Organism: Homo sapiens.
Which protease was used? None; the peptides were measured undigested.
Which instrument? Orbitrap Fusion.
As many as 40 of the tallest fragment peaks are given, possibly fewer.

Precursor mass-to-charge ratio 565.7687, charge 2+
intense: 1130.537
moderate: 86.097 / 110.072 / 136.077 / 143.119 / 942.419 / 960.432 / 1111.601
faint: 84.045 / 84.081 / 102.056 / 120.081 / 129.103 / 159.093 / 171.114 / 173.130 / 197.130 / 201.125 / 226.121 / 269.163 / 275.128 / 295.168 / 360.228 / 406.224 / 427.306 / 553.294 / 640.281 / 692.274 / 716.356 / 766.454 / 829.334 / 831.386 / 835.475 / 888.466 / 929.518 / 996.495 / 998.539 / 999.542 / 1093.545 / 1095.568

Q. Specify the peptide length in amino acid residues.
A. Residues: 9.

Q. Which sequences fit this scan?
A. GIEDYFHHL
Reliability: 99%
Not ruled out: n/a

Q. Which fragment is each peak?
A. imm E-H2O = 84.05 | imm L/I = 86.10 | imm E = 102.06 | imm H = 110.07 | imm F = 120.08 | imm Y = 136.08 | a2 = 143.12 | b2 = 171.11 | y2 = 269.16 | y3 = 406.22 | y4 = 553.29 | y5 = 716.36 | y6 = 831.39 | y7-H2O = 942.42 | y7 = 960.43 | parent = 1130.54
Likely interfering peptide: SLYTRTLYL (2+, m/z 565.32): b2 = 201.13 | y2 = 295.17 | y6 = 766.45 | b7 = 835.48 | y7 = 929.52 | b8 = 998.54